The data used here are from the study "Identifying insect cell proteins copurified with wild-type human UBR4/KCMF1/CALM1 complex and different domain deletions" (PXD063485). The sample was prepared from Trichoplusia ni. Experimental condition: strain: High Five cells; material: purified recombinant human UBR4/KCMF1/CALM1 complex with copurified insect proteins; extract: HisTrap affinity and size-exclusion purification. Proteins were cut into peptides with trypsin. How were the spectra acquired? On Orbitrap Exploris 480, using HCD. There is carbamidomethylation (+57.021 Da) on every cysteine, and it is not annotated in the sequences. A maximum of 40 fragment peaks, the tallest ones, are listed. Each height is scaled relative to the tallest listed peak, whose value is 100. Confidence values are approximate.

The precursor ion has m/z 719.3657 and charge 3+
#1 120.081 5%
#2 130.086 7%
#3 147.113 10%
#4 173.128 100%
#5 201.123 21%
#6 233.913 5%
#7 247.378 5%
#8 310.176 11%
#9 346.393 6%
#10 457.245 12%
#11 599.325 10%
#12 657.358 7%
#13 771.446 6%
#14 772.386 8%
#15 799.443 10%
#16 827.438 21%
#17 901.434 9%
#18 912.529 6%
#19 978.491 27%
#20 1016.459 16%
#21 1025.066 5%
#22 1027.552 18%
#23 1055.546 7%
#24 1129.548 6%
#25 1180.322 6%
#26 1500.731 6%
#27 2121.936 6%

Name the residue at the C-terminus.
Lysine (K)

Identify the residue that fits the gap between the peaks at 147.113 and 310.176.
Gap: 163.063 | Match: tyrosine (Y) | Residue mass: 163.063

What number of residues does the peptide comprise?
The peptide has 18 residues.

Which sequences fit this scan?
1. SISQRLNLDLDEDSIFYK (99%)

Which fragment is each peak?
mz,ion
147.113,y1+ +K
310.176,y2+ +Y
457.245,y3+ +F
657.358,y5+ +SI
772.386,y6+ +D
901.434,y7+ +E
1016.459,y8+ +D
1129.548,y9+ +L
978.491,y16++
201.123,b2+ +SI
799.443,b7+
912.529,b8+ +L
1027.552,b9+ +D
130.086,y1-NH3+
173.128,a2+
771.446,a7+
120.081,immonium F

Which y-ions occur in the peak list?
y1, y2, y3, y5, y6, y7, y8, y9 and y16.